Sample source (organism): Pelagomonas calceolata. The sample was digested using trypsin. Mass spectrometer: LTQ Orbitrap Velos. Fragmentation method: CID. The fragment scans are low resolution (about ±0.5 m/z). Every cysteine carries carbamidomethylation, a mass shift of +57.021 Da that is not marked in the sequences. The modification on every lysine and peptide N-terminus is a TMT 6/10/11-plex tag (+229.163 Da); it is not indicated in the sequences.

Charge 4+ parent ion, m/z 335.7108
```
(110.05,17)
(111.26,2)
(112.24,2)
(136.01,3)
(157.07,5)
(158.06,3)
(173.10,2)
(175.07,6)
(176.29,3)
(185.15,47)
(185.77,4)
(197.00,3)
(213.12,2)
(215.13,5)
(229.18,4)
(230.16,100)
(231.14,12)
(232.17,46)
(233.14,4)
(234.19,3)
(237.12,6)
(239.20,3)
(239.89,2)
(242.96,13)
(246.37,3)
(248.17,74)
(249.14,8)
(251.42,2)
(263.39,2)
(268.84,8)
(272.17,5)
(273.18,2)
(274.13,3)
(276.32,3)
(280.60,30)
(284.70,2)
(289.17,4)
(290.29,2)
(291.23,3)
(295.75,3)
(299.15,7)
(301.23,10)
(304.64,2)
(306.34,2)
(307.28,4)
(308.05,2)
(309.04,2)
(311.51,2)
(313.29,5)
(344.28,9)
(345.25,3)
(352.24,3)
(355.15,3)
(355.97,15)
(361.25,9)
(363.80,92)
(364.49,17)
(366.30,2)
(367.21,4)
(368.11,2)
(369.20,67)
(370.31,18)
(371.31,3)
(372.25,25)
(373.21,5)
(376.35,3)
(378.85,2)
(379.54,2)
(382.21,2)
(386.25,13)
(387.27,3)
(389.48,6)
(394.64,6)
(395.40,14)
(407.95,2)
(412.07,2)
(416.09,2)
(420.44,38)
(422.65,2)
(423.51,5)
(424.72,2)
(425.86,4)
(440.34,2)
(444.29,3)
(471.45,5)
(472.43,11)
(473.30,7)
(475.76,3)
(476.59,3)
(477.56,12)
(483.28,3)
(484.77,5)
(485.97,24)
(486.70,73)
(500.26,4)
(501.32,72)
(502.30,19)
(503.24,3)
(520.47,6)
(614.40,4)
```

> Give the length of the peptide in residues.
A total of 8 residues.

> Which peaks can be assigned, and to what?
175.07: y1, 232.17: y2, 369.20: y3, 185.15: y3++, 363.80: y4++, 242.96: y4+++, 420.44: y5++, 280.60: y5+++, 301.23: b1, 372.25: b2, 501.32: b3, 614.40: b4, 486.70: b5++, 477.56: b5-H2O++, 344.28: a2, 110.05: immonium H, 370.31: y3 isotope, 373.21: b2 isotope, 502.30: b3 isotope

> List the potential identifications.
AAEIKHGR
Certainty: very strong

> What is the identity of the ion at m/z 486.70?
You are looking at b5++ at m/z 486.70, which corresponds to the first 5 residues (AAEIK), charge 2+.

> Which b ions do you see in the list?
b1, b2, b3, b4 and b5.

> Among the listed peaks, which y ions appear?
y1, y2, y3, y4 and y5.

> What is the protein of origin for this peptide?
Plastid light harvesting protein (PCAL00307_LOCUS13527, A0A6S8VKR7), residues 65 to 72; it is shared, with other genes numbering 2.